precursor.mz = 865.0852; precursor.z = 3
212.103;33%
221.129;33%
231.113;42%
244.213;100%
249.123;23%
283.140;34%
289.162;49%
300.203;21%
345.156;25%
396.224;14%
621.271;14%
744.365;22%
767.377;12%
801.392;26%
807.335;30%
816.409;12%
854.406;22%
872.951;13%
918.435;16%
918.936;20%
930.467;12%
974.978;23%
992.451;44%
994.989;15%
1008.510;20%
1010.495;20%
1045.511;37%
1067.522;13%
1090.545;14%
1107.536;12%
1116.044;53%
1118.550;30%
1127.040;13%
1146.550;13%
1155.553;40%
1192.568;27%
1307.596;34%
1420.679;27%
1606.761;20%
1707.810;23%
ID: FTNPNALQTWLDSIGKGESEEEK
Confidence: 0.99
Mods: none
Theoretical neutral mass: 2592.2344 Da
Precursor error: -0.2 ppm
Explained intensity: 63%
Bonds covered: 14 of 22
Neutral mass: 2592.234 Da
Stretches of unproven order: F1-T2, S13-I14, G15-K16, G17-E18, S19-K23
Labelled peaks: [(212.103, "int. NP"), (221.129, "a2"), (231.113, "b2-H2O"), (249.123, "b2"), (283.140, "int. PNA"), (345.156, "b3-H2O"), (396.224, "int. PNAL"), (621.271, "y5"), (744.365, "y20 3+"), (807.335, "y7"), (854.406, "y15 2+"), (918.435, "y16 2+"), (918.936, "y16 2+ 13C"), (974.978, "y17 2+"), (992.451, "y9"), (1010.495, "y18 2+"), (1067.522, "y19 2+"), (1107.536, "y20-NH3 2+"), (1116.044, "y20 2+"), (1155.553, "b10-H2O"), (1192.568, "y11"), (1307.596, "y12"), (1420.679, "y13"), (1606.761, "y14"), (1707.810, "y15")]

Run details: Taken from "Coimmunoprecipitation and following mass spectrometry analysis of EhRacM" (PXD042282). The sample was sourced from Entamoeba histolytica HM-1:IMSS. Experimental condition: strain: HM-1:IMSS; material: trophozoites; genotype: empty vector (pEhEx-HA mock); treatment: DSP crosslinking; medium: BIS medium; extract: anti-HA co-immunoprecipitation eluate. The protein sample was treated with trypsin for digestion. The experiment used Orbitrap Fusion Lumos as its mass spectrometer.